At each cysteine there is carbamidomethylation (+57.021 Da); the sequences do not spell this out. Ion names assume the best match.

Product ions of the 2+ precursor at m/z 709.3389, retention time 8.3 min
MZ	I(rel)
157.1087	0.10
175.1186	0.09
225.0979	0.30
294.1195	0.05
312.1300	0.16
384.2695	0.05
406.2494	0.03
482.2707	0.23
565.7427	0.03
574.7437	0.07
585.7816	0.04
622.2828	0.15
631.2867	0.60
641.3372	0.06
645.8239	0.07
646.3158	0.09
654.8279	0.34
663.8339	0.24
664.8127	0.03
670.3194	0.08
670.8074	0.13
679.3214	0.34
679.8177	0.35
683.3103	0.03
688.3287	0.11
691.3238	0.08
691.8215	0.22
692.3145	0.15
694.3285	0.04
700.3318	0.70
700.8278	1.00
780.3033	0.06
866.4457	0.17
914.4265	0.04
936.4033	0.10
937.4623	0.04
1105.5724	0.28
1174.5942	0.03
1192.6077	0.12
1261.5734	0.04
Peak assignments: none
Hits: unknown

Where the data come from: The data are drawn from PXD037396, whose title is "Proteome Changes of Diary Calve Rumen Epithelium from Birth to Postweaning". The biological source of the sample is Bos taurus. Sample details: strain: Holstein; material: rumen epithelium. Peptides were produced with trypsin as the protease. For these measurements the instrument was Q Exactive HF and fragmentation was done by HCD.